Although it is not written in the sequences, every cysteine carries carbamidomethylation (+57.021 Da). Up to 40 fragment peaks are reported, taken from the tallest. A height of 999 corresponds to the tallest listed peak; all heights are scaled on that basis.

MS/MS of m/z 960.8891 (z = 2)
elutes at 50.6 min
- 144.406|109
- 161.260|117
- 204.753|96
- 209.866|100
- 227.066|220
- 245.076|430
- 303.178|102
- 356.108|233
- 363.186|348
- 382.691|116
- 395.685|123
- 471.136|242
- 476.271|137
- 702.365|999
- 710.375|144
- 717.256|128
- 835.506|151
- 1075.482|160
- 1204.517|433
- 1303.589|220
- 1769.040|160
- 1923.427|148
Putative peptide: EDEDEVEEEDPEISEK [90%]
Elemental formula: C77H117N17O40
Error: -0.4 ppm
Matched intensity: 72%
Protein match: Coatomer subunit beta' (COPB2, A0A671Z3D3)
Position in protein: 889-904
Taxon: Sparus aurata
Observed mass: 1919.764 Da
Fragment annotation:
227.066: b2-H2O
245.076: b2
356.108: b3-H2O
363.186: y3
471.136: b4-H2O
476.271: y4
702.365: y6
717.256: b6
1075.482: y9
1204.517: y10
1303.589: y11

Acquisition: This sample is of Sparus aurata origin. The sample: material: liver; trial: net handling; time: 45 days. The protease here was trypsin. Acquisition was done on Q Exactive.